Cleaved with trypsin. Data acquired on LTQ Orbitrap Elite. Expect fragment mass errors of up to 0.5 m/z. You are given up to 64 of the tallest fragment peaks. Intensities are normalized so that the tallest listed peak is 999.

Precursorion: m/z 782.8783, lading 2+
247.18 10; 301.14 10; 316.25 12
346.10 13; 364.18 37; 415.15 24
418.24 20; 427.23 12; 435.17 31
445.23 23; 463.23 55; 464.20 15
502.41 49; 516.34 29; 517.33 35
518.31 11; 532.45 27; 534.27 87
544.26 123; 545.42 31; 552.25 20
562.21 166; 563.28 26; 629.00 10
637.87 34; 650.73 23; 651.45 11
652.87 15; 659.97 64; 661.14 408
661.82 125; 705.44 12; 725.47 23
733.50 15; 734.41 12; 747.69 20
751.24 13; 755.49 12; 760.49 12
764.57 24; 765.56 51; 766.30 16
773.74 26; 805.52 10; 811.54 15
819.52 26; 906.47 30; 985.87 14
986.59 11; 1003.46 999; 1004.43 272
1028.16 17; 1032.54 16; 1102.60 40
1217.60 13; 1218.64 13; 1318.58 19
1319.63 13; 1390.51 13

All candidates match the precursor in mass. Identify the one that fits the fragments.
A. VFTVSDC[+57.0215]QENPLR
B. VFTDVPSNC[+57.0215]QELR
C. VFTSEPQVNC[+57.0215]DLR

B (VFTDVPSNC[+57.0215]QELR).

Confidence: 99%
Peaks accounted for: a4+ at 435.17 | b4-H2O+ at 445.23 | b4+ at 463.23 | b4+ iso1 at 464.20 | y8++ at 502.41 | a5+ at 534.27 | b5-H2O+ at 544.26 | b5+ at 562.21 | b5+ iso1 at 563.28 | y11++ at 659.97 | y6+ at 819.52 | y7+ at 906.47 | y8+ at 1003.46 | y8+ iso1 at 1004.43 | y9+ at 1102.60